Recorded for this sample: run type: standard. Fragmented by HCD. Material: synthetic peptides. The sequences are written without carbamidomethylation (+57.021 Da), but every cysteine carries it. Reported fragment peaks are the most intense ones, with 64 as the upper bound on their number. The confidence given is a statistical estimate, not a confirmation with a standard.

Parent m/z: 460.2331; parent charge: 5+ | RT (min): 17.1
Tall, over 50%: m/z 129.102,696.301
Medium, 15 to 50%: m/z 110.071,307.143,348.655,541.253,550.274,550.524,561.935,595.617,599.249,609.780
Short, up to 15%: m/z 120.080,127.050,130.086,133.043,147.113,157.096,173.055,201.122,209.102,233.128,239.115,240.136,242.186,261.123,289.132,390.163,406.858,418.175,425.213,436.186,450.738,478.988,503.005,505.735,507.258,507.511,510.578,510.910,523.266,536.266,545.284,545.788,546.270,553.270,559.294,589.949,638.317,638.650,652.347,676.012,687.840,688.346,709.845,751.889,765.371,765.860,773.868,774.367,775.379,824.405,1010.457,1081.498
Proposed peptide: VGDLKTHQSIHAGEKPYECK
Confidence: very strong
PTMs: only the fixed ones | Chemical formula: C99H157N29O32S | Bonds covered: 16 of 19
Ions assigned:
a2: 129.102
y5: 696.301
y2: 307.143
y5^2: 348.655
H immonium: 110.071
y10^2: 609.780
y4: 599.249
y15^3: 595.617
y9^2: 541.253
y14^3: 561.935
y16^3 13C: 638.650
y10^3: 406.858
internal-TH: 239.115
y3: 436.186
y3-18: 418.175
internal-PY-28: 233.128
y12^2: 709.845
y16^3: 638.317
internal-PYE: 390.163
y8: 1010.457
y9: 1081.498
y1: 147.113
internal-SI: 201.122
y17^3: 676.012
internal-HA: 209.102
y1-17: 130.086
y13^2 13C: 774.367
b2: 157.096
y13^2: 773.868
internal-GD: 173.055
y2-18: 289.132
y6: 824.405
internal-LK: 242.186
internal-PY: 261.123
y8^2: 505.735
C(cam) immonium: 133.043